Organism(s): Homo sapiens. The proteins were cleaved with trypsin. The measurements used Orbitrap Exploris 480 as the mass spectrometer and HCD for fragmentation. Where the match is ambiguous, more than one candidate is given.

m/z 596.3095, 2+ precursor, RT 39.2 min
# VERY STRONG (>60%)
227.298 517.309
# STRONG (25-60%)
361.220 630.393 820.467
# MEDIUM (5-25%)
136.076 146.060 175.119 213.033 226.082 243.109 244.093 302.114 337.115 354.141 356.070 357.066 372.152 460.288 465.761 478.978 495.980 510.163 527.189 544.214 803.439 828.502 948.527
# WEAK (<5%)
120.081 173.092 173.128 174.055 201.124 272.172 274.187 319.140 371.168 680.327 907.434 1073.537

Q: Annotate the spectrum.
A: 175.119 is y1 +R | 274.187 is y2 +V | 361.220 is y3 +S | 460.288 is y4 +V | 517.309 is y5 +G | 630.393 is y6 +L | 820.467 is y7 +W[Trp->Kynurenin] | 948.527 is y8 +Q | 244.093 is b2 +EN | 372.152 is b3 +Q | 803.439 is y7-NH3 | 465.761 is y8-H2O++ | 226.082 is b2-H2O | 354.141 is b3-H2O | 544.214 is b4-H2O | 243.109 is internal NQ | 319.140 is internal QW[Trp->Kynurenin]

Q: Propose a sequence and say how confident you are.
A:
* ENQW[Trp->Kynurenin]LGVSVR (confidence 0.90)

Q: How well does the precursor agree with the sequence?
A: The error is +0.1 ppm, given a calculated m/z of 596.3095.